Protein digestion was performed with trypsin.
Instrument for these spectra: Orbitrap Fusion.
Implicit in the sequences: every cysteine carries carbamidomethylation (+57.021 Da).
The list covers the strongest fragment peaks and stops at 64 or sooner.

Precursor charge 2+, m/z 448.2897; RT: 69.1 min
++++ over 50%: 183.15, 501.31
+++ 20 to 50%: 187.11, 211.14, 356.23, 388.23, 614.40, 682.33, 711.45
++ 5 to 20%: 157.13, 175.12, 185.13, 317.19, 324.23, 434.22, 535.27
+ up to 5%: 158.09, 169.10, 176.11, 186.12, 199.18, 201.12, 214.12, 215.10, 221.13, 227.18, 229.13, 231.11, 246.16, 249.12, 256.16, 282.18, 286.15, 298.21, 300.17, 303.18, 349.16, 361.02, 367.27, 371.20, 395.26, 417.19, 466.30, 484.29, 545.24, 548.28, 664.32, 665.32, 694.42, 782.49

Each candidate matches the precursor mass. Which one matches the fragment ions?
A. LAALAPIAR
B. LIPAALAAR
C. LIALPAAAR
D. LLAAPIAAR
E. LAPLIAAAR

Option E. b and y ions matched to peaks: 7 for A, 9 for B, 7 for C, 7 for D and 12 for E.

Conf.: near certain
Peaks accounted for: {"157.13": "a2", "158.09": "y1-NH3", "169.10": "AP internal", "175.12": "y1", "183.15": "PL-CO internal", "185.13": "b2", "199.18": "LI-CO internal", "211.14": "PL internal", "214.12": "AAA internal", "227.18": "LI internal", "229.13": "y2-NH3", "246.16": "y2", "256.16": "IAA internal", "282.18": "b3", "298.21": "LIA internal", "300.17": "y3-NH3", "317.19": "y3", "324.23": "PLI internal", "356.23": "y7++", "367.27": "a4", "371.20": "y4-NH3", "388.23": "y4", "395.26": "b4", "466.30": "PLIAA internal", "484.29": "y5-NH3", "501.31": "y5", "614.40": "y6", "694.42": "y7-NH3", "711.45": "y7", "782.49": "y8"}